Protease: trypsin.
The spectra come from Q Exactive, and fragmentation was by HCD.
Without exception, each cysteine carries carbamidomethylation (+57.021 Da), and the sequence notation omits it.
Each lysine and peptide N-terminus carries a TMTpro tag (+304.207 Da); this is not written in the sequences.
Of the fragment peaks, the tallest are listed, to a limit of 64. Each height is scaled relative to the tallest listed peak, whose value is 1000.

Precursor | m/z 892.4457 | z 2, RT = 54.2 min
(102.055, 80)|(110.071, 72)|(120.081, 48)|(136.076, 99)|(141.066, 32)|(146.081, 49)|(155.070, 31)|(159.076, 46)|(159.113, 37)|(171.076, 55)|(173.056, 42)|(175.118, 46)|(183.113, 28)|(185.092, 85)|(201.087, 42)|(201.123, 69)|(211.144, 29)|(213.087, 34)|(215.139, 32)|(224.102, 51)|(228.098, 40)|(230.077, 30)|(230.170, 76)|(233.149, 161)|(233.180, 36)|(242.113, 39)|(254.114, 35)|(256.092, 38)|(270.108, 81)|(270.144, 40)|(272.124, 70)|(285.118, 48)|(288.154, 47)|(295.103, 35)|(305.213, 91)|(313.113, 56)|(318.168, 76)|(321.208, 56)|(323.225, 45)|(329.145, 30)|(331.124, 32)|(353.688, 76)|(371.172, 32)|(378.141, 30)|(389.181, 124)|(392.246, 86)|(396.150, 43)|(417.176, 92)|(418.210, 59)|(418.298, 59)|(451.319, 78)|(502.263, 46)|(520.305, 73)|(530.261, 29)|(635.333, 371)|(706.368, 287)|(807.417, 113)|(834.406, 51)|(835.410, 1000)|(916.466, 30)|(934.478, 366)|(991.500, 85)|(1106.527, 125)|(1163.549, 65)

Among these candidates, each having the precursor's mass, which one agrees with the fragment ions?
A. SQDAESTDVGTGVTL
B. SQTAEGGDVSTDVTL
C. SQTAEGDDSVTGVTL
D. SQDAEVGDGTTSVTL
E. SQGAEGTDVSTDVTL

SQDAEVGDGTTSVTL (D). Ion types: b and y; matched: 6 for A, 5 for B, 4 for C, 10 for D and 4 for E.

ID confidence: 99%
Peak identities: 102.055 Imm-E, 141.066 int(GT-18), 159.076 int(GT), 173.056 int(GD), 183.113 int(VT-18), 201.087 int(AE), 201.123 int(VT), 215.139 y2-18, 230.077 int(GDG), 233.149 y2, 270.144 int(TSV-18), 272.124 int(VGD), 288.154 int(TSV), 305.213 tag ion, 329.145 int(VGDG), 331.124 int(GDGT), 392.246 b1, 520.305 b2, 635.333 b3, 706.368 b4, 807.417 a5, 835.410 b5, 916.466 b6-18, 934.478 b6, 991.500 b7, 1106.527 b8, 1163.549 b9